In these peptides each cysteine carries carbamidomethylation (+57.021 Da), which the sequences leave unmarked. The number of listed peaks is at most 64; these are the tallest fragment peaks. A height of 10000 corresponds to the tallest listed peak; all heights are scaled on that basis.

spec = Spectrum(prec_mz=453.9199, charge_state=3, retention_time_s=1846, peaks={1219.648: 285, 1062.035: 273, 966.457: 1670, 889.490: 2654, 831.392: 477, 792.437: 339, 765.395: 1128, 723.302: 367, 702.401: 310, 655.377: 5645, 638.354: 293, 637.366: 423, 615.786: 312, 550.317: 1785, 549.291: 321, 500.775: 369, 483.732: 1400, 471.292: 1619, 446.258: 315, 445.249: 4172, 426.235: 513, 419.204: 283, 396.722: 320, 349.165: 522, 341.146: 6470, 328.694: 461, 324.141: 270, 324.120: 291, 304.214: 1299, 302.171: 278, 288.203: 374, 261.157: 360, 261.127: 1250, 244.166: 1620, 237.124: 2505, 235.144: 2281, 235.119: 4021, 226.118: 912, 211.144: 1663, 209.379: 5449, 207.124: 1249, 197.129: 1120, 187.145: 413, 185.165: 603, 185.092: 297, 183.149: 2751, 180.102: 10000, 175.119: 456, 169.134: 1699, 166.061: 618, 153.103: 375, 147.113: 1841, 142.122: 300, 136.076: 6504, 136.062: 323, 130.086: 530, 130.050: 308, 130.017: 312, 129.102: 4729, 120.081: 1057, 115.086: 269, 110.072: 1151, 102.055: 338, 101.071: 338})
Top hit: LM[+15.9949]PLPHPSPLNK, probability 99%
Formula: C62H102N16O16S
Monoisotopic mass: 1358.7380 Da
Precursor error: -0.1 ppm
Share of listed intensity explained: 31%
Precursor neutral mass: 1358.738 Da
Order not fixed by the main ion series: L1-M2, P3-L4, P7-S8, P9-L10
Ion assignments: {"y1": 147.113, "y2": 261.157, "y4": 471.292, "y6": 655.377, "y7": 792.437, "y7^2": 396.722, "y8": 889.490, "y8^2": 445.249, "y10^2": 550.317, "b2": 261.127, "y1-H2O": 129.102, "y1-NH3": 130.086, "y6-H2O": 637.366, "y6-NH3": 638.354, "b2-CH4SO": 197.129, "internal-PHPS": 419.204, "imm H": 110.072}

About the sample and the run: The sample material stems from Synechocystis sp. PCC 6803 substr. GT-I. The sample: strain: PCC 6803 substrain GT-I; material: cells; medium: BG-11; setting: turbidostat photobioreactor, artificial day-night light regime, 7% CO2. Digestion of the proteins employed trypsin. Measured on Q Exactive HF (HCD).